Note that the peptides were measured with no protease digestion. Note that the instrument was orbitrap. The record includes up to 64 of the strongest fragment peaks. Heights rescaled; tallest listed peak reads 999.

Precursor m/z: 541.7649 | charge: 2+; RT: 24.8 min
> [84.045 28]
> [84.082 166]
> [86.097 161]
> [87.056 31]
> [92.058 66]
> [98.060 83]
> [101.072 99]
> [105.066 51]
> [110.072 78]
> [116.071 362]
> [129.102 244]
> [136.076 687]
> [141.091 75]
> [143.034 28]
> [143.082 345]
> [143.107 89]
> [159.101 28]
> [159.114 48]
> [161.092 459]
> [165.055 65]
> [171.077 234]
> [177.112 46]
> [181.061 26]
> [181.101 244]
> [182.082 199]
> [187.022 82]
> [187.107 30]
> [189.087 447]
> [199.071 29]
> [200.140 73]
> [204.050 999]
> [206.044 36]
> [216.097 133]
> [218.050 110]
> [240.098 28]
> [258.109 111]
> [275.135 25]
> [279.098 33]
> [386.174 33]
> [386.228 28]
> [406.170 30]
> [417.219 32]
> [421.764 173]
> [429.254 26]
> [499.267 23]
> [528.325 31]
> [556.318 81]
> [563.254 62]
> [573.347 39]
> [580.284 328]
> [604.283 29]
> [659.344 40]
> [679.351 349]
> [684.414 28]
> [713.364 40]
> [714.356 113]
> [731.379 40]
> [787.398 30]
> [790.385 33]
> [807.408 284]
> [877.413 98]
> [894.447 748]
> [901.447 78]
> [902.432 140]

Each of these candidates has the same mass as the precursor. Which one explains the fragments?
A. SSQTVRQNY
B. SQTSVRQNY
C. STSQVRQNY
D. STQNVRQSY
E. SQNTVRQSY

C (STSQVRQNY). A count of matched b and y ions gives 6 for A, 7 for B, 9 for C, 4 for D and 3 for E.

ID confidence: 0.99
Matched peaks: 84.045 -> imm(Q-NH3); 87.056 -> imm(N); 101.072 -> imm(Q); 136.076 -> imm(Y); 161.092 -> a2; 171.077 -> b2-H2O; 182.082 -> y1; 189.087 -> b2; 216.097 -> internal SQ; 258.109 -> b3-H2O; 279.098 -> y2-NH3; 386.174 -> b4-H2O; 406.170 -> y3-H2O; 563.254 -> y4-NH3; 580.284 -> y4; 659.344 -> b6; 679.351 -> y5; 787.398 -> b7; 790.385 -> y6-NH3; 807.408 -> y6; 877.413 -> y7-NH3; 894.447 -> y7; 901.447 -> b8